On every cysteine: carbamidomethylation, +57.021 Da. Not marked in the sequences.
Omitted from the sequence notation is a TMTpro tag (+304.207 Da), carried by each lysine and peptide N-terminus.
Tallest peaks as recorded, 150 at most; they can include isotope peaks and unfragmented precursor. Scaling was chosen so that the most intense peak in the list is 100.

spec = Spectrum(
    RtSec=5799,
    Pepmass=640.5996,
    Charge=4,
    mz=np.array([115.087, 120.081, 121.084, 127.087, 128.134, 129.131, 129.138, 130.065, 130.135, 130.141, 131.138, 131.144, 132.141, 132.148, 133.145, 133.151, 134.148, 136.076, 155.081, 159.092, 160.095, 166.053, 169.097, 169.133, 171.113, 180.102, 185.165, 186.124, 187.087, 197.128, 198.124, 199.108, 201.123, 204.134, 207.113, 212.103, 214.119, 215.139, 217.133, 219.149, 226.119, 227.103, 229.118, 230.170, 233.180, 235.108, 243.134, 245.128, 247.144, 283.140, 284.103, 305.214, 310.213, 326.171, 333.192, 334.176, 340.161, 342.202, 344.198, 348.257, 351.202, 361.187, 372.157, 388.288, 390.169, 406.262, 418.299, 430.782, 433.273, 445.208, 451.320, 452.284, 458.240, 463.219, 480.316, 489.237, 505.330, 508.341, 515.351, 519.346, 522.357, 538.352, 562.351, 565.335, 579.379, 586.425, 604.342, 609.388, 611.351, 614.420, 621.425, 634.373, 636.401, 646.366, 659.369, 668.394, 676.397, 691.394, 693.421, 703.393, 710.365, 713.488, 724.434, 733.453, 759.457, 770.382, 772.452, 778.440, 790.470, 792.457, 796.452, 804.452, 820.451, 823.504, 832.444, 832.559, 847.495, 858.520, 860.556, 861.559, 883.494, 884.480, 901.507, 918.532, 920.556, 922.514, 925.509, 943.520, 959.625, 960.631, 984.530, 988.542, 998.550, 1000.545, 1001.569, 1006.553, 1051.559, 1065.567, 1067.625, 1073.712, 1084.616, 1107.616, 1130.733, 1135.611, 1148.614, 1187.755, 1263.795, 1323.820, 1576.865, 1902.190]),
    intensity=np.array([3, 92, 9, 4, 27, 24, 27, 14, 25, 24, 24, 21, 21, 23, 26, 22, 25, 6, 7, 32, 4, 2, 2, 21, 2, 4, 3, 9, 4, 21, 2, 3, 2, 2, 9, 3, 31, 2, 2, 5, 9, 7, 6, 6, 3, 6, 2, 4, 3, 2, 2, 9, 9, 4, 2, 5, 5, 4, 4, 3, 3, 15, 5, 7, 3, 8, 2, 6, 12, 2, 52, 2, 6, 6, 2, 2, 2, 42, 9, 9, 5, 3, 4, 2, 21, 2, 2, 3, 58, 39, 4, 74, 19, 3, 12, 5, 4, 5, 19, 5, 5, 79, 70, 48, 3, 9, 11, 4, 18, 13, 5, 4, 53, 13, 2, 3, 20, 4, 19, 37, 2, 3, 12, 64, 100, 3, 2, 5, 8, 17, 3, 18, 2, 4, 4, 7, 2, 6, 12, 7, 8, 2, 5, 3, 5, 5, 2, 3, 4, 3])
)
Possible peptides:
1) TIDWVSFVEIM(ox)PQNQK	0.99
Mods: oxidation on M11
Calculated monoisotopic mass: 2558.3700 Da
Precursor mass error: -0.3 ppm
Explained intensity: 44%
Bonds covered: 10 of 15
Neutral mass: 2558.369 Da
Residues whose order the peaks leave open: V5-S6, F7-I10, P12-Q13
What each peak is: 120.081 = imm F, 634.373 = b3, 918.532 = y5, 820.451 = b4, 451.320 = y1, 159.092 = imm W, 128.134 = reporter, 129.138 = reporter, 133.145 = reporter, 134.148 = reporter, 130.135 = reporter, 129.131 = reporter, 131.138 = reporter, 130.141 = reporter, 132.148 = reporter, 133.151 = reporter, 579.379 = y2, 131.144 = reporter, 132.141 = reporter, 693.421 = y3, 988.542 = b6-H2O, 792.457 = a4, 901.507 = b5-H2O, 519.346 = b2, 121.084 = imm F isotope, 305.214 = tag ion, 406.262 = b1, 1006.553 = b6, 1065.567 = y6, 463.219 = SFVE internal, 372.157 = EIM(ox)-H2O internal, 340.161 = PQN internal, 334.176 = VSF internal, 804.452 = y4-NH3, 1001.569 = y6-CH4SO, 160.095 = imm W isotope, 1576.865 = y11-CH4SO, 562.351 = y2-NH3, 676.397 = y3-NH3, 342.202 = VEI internal, 1135.611 = b7-H2O, 390.169 = EIM(ox) internal, 489.237 = VEIM(ox) internal

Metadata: The analysed material came from Rattus norvegicus. Recorded for this sample: material: hippocampus; time: aged (70 weeks old at start); tmt mix: ethanol gavage and water gavage rats; fraction: 13. The enzyme used for digestion was trypsin. Instrument | Q Exactive HF.